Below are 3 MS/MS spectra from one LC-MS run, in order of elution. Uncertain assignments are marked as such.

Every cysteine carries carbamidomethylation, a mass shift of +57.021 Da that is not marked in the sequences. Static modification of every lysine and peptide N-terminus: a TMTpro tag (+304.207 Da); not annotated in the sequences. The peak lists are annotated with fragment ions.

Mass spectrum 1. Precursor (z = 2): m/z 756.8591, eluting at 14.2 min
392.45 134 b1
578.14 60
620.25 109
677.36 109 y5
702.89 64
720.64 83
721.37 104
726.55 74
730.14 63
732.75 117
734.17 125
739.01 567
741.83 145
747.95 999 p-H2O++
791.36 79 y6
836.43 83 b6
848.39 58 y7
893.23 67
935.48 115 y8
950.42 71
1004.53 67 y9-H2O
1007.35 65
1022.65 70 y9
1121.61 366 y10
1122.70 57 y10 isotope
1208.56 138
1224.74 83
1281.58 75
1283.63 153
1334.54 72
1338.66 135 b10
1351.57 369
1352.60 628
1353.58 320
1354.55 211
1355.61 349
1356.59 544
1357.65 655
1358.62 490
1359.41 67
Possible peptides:
1) SVSSGNEDEER (good, 90%)

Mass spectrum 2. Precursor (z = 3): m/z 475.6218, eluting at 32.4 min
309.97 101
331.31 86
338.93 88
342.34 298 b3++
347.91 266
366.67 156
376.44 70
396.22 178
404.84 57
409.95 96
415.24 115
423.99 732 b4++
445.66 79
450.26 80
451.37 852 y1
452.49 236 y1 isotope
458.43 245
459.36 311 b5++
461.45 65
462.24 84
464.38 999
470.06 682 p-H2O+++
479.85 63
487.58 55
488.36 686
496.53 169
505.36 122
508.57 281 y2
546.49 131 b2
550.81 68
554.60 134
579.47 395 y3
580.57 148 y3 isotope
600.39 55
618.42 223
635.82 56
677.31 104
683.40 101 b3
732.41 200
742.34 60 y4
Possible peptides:
1) IQHYAGK (fair, 70%)
2) something unlisted (speculative, 30%)

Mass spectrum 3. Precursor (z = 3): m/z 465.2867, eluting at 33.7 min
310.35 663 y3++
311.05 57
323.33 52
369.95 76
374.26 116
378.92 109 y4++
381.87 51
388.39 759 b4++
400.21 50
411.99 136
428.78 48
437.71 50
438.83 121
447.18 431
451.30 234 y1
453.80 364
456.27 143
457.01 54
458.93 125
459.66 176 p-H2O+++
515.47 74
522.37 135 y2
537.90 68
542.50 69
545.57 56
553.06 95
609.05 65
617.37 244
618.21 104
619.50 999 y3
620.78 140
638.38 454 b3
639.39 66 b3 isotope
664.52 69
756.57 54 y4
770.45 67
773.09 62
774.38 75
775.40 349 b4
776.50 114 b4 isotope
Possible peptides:
1) YGIHPAK (fair, 70%)
2) something unlisted (speculative, 30%)

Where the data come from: Sample source (organism): Homo sapiens. Urea lysis, reduction/alkylation, LysC/trypsin digestion, TMTpro 16-plex labelling, high-pH RP fractionation (24 proteome fractions; Fe-NTA then TiO2 phosphoenrichment), nanoLC C18 120 min on Orbitrap Fusion Lumos, SPS-MS3 for proteome, HCD MS2 for phosphoproteome. Recorded for this sample: material: cultured cells; health: pancreatic ductal adenocarcinoma (KRAS mutant); extract: total peptides (global proteome); multiplexed conditions: SCH772984 1 uM vs vehicle (DMSO), 1 h and 24 h; fraction: 15. Proteins were digested with trypsin. Spectra were recorded on Orbitrap Fusion Lumos using CID fragmentation. Expect fragment mass errors of up to 0.5 m/z.